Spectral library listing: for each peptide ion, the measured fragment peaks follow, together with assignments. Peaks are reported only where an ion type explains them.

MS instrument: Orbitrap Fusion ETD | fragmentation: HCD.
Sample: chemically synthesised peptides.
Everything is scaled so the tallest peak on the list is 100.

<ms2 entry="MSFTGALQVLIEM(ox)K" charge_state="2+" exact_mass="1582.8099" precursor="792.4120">
<m_z>104.053 120.081 129.103 147.113 191.085 201.069 207.113 219.080 221.129 230.113 230.150 231.112 235.108 249.124 276.136 288.135 294.148 306.146 318.145 336.156 341.223 343.198 348.138 359.192 366.149 377.181 405.180 423.190 439.196 449.184 454.305 467.196 472.275 536.274 585.361 595.259 609.841 649.360 674.365 684.429 690.332 708.336 717.884 748.427 783.901 812.488 836.389 858.477 859.459 876.484 925.565 935.461 936.452 989.568 996.608 1030.545 1048.547 1053.630 1060.607 1117.627 1154.688 1218.677 1365.743</m_z>
<intensity>20 78 19 18 24 12 10 38 23 11 9 4 11 20 4 4 47 10 5 11 3 5 64 4 18 10 50 54 4 11 4 21 22 67 15 9 5 63 13 18 9 11 9 50 17 23 10 9 21 59 33 15 3 63 14 5 5 46 28 100 27 53 11</intensity>
<ann>"imm. M" "imm. F" "y1-H2O" "y1" "a2" "b2-H2O" "int. SF-CO" "b2" "int. FT-CO" "int. TGA" "y2-CH4SO" "int. FT-H2O" "int. SF" "int. FT" "y2-H2O" "int. FTG-H2O" "y2" "int. FTG" "int. SFT-H2O" "int. SFT" "int. LQV" "int. TGAL" "b3-H2O" "y3-CH4SO" "b3" "int. FTGA" "y3-H2O" "y3" "a4" "b4-H2O" "int. LQVL" "b4" "y4-CH4SO" "y4" "y5-CH4SO" "b6" "y11(2+)" "y5" "y12-H2O(2+)" "y6-CH4SO" "b7-H2O" "b7" "y13-H2O(2+)" "y6" "precursor-NH3(2+)" "y7-CH4SO" "b8" "y7-H2O" "y7-NH3" "y7" "y8-CH4SO" "b9" "b9 M+1" "y8" "y9-CH4SO" "b10-H2O" "b10" "y10-CH4SO" "y9" "y10" "y11-CH4SO" "y11" "y12"</ann>
</ms2>
Confidence: very high, 99%